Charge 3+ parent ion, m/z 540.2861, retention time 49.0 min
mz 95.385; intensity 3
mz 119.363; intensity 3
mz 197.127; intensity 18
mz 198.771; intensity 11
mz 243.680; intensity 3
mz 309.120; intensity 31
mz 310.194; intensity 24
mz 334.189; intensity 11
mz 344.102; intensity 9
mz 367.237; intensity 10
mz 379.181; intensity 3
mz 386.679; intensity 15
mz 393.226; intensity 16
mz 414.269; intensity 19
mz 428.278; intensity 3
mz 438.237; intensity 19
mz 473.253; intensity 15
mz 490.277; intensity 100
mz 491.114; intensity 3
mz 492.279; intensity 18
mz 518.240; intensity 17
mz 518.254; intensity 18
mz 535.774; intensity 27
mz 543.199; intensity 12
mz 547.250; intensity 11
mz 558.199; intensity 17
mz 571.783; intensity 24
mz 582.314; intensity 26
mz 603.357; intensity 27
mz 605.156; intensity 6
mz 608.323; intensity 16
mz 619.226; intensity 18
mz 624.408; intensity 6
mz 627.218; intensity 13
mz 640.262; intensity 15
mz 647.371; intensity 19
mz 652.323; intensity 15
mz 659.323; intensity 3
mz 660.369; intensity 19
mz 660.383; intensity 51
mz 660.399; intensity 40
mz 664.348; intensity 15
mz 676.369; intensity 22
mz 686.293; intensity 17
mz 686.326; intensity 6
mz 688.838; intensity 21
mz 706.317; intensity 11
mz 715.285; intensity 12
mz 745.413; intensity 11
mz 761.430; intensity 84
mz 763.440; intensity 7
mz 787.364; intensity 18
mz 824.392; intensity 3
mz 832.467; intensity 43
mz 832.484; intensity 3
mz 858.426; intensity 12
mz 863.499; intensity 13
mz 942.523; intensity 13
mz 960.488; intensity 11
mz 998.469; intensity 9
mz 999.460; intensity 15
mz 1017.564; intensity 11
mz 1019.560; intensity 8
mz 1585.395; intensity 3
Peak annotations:
393.226: y3
490.277: y4
603.357: y5
660.383: y6
761.430: y7
832.467: y8
1017.564: y10
659.323: b7
787.364: b8
858.426: b9
473.253: y4-NH3
942.523: y9-H2O
652.323: y13-H2O 2+
998.469: b11-H2O
999.460: b11-NH3
Candidates: {"LLAGSC(cam)GQATGLPAFR": 0.99}
Modifications: carbamidomethylation on C6; Precursor mass error: +4.2 ppm; Cleavages seen: 8 of 15; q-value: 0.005; Cleavage: one end was not made by the enzyme; Order taken from the database: L1-C6, A14-R16

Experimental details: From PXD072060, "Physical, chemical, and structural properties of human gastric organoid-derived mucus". The study covers Homo sapiens and Sus scrofa domesticus. Protease for the digest: trypsin. MS/MS acquired on Bruker Daltonics timsTOF series.